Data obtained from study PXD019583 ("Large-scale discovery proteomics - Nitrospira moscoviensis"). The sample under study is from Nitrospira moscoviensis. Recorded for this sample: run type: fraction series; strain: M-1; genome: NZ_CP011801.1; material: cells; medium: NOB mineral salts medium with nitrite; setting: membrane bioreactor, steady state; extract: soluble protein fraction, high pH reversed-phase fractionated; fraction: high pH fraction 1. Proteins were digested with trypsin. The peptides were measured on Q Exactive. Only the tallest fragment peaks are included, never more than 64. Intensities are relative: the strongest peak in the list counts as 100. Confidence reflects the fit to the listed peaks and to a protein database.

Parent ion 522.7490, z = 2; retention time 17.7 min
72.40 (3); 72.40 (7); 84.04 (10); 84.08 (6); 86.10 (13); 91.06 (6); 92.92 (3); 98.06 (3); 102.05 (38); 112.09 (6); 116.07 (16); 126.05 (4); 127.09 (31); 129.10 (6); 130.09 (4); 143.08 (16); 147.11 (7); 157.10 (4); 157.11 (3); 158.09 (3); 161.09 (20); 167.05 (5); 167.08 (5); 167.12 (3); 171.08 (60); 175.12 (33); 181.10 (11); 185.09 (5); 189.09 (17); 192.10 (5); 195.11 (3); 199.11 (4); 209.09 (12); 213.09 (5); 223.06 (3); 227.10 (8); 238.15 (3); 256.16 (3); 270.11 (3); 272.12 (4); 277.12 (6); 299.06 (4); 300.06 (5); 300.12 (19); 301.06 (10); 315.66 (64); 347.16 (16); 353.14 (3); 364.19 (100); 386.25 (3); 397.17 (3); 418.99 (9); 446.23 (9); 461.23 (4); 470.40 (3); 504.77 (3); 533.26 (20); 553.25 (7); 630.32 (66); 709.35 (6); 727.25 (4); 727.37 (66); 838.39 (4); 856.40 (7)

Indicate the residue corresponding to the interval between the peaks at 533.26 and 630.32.
Delta = 97.06; match: proline (P) (residue mass 97.05).

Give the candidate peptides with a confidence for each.
STEPPSVGDR (prob. 99%)

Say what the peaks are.
mz,ion
84.04,imm(E-H2O)
102.05,imm(E)
112.09,imm(R-NH3)
129.10,internal VG-CO
157.10,internal VG
157.11,y1-H2O
158.09,y1-NH3
161.09,a2
167.08,internal PS-H2O
167.12,internal PP-CO
171.08,b2-H2O
175.12,y1
185.09,internal PS
189.09,b2
195.11,internal PP
199.11,internal EP-CO
209.09,internal EP-H2O
227.10,internal EP
272.12,internal VGD
300.12,b3-H2O
315.66,y6++
347.16,y3
364.19,y7++
397.17,b4-H2O
446.23,y4
533.26,y5
553.25,internal PPSVGD
630.32,y6
727.37,y7
838.39,y8-H2O
856.40,y8

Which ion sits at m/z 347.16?
The ion y3 gives the peak at m/z 347.16; it corresponds to the last 3 residues (GDR), charge 1+.

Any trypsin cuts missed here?
Zero missed sites.